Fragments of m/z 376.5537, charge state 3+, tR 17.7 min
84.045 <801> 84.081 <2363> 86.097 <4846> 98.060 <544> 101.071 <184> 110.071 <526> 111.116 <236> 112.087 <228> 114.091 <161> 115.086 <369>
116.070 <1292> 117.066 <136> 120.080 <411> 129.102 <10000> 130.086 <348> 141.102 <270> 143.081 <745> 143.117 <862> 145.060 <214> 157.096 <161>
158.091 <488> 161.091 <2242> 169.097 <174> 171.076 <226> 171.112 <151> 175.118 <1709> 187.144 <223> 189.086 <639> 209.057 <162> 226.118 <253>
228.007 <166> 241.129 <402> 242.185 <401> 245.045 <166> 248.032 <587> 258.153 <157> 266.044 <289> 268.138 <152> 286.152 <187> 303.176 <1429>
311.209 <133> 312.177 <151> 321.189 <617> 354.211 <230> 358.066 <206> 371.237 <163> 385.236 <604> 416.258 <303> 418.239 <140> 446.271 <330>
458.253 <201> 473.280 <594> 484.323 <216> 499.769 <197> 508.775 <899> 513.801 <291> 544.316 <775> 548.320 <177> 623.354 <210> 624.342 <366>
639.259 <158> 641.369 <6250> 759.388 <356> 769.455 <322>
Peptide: TSGLKPAGLGAR, 99%
Precursor error: -5.8 ppm
Share of listed intensity explained: 55%
Protein match: Aminomethyltransferase (gcvT, A0A0K2G6S5)
Protein's organism: Nitrospira moscoviensis
Order taken from the database: G3-L4, G10-A11
Fragment assignments:
ion	m/z
immonium K-NH3	84.081
immonium L/I	86.097
immonium R-NH3	112.087
internal SG-CO	117.066
internal PA-CO	141.102
internal GL-CO	143.117
internal SG	145.060
y1-NH3	158.091
a2	161.091
internal PA	169.097
b2-H2O	171.076
internal GL	171.112
y1	175.118
b2	189.086
internal PAG	226.118
internal LK	242.185
y3-NH3	286.152
y3	303.176
y7 2+	321.189
internal KPAG	354.211
y8 2+	385.236
y4	416.258
y5	473.280
y11 2+	513.801
y6	544.316
y7-NH3	624.342
y7	641.369

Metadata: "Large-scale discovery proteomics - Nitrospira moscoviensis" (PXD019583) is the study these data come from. The sample was taken from Nitrospira moscoviensis. Recorded for this sample: run type: fraction series; strain: M-1; genome: NZ_CP011801.1; material: cells; medium: NOB mineral salts medium with nitrite; setting: membrane bioreactor, steady state; extract: soluble protein fraction, high pH reversed-phase fractionated; fraction: high pH fraction 4. Protease used: trypsin. Instrument | Q Exactive.